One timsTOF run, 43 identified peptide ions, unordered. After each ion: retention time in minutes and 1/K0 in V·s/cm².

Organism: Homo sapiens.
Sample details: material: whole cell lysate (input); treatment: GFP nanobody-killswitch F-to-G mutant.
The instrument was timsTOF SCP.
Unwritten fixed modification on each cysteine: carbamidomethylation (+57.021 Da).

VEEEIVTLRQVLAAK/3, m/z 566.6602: 43.1 min, 1/K0 0.854
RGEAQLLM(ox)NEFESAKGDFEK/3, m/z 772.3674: 43.5 min, 1/K0 0.977
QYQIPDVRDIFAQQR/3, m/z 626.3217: 45.4 min, 1/K0 0.870
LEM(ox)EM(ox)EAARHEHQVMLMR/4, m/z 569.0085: 30.6 min, 1/K0 0.883
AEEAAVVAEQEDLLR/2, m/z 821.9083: 37.2 min, 1/K0 1.046
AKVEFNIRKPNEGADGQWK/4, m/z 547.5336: 25.2 min, 1/K0 0.856
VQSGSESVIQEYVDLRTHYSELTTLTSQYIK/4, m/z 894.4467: 55.9 min, 1/K0 0.929
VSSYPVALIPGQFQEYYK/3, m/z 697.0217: 50.4 min, 1/K0 0.910
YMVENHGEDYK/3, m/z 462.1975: 14.6 min, 1/K0 0.793
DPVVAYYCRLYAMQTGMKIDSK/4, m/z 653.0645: 44.5 min, 1/K0 0.938
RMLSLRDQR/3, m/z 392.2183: 15.0 min, 1/K0 0.744
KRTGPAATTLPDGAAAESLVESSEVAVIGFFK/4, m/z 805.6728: 61.6 min, 1/K0 1.089
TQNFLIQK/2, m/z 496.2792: 26.0 min, 1/K0 0.841
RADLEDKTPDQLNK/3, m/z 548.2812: 15.7 min, 1/K0 0.853
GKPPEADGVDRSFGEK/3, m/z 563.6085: 16.6 min, 1/K0 0.785
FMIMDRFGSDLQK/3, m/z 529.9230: 40.1 min, 1/K0 0.779
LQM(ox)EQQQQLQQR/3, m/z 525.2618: 18.8 min, 1/K0 0.785
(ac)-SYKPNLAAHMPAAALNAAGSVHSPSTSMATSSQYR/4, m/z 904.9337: 39.3 min, 1/K0 1.047
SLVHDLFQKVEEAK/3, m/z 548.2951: 42.9 min, 1/K0 0.825
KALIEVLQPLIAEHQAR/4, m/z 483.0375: 45.0 min, 1/K0 0.813
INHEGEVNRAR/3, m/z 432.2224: 10.6 min, 1/K0 0.757
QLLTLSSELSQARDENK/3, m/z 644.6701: 35.7 min, 1/K0 0.927
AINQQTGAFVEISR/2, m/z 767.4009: 31.9 min, 1/K0 1.021
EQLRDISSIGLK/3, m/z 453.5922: 31.0 min, 1/K0 0.771
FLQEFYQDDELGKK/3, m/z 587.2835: 35.6 min, 1/K0 0.812
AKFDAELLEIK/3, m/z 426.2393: 38.4 min, 1/K0 0.731
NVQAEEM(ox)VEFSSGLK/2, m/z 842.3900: 39.9 min, 1/K0 1.059
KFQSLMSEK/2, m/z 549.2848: 19.5 min, 1/K0 0.889
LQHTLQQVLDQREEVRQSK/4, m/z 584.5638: 25.8 min, 1/K0 0.849
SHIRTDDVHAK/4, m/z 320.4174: 10.7 min, 1/K0 0.668
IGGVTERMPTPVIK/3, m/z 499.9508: 31.5 min, 1/K0 0.819
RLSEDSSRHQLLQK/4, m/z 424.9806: 13.3 min, 1/K0 0.746
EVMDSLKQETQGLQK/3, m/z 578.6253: 29.3 min, 1/K0 0.847
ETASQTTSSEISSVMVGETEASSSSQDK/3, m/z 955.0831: 35.6 min, 1/K0 1.142
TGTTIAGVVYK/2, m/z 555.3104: 27.3 min, 1/K0 0.887
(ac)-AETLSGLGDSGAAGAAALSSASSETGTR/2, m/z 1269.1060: 43.9 min, 1/K0 1.414
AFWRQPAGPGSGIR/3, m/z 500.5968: 27.8 min, 1/K0 0.763
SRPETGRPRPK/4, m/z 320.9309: 10.0 min, 1/K0 0.650
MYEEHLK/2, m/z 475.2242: 13.5 min, 1/K0 0.842
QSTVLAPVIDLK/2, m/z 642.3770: 43.4 min, 1/K0 0.956
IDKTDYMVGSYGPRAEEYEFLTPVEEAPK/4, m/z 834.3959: 43.7 min, 1/K0 0.949
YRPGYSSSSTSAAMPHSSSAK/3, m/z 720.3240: 15.3 min, 1/K0 0.972
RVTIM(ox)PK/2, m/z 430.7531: 16.2 min, 1/K0 0.801